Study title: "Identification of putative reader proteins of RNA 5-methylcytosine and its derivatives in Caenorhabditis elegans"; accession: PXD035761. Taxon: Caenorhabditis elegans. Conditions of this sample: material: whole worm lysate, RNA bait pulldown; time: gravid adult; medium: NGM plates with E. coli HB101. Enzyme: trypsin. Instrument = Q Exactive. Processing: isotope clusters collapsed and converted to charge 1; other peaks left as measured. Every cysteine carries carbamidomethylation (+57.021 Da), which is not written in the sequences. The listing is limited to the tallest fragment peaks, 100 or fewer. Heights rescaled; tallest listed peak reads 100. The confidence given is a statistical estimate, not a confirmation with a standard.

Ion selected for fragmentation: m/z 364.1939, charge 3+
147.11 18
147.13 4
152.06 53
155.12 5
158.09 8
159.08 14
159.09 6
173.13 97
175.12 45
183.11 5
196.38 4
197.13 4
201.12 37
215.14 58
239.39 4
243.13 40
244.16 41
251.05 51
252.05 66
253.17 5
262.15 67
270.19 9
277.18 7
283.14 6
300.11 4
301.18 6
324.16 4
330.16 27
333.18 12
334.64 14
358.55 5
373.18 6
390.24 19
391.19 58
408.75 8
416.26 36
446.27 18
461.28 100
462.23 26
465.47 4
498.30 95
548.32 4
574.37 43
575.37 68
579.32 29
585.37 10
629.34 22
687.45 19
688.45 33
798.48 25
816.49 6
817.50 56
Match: LRLDMAESR
P(correct): 99%
Modifications: none; Elemental formula: C44H79N15O15S; Share of listed intensity explained: 24%; Bonds covered: 6 of 8; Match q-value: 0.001; Source protein: Dynactin subunit 1 (dnc-1, E2JKZ0); Position in protein: 1082-1090; Taxon: Caenorhabditis elegans; Neutral mass: 1089.560 Da; Stretches of unproven order: L1-R2, L3-D4
Fragment assignments: b4 (498.30), y2 (262.15), y3 (391.19), y1 (175.12), y4 (462.23), b5 (629.34), b2 (270.19), y1-NH3 (158.09), y3-H2O (373.18), b2-NH3 (253.17)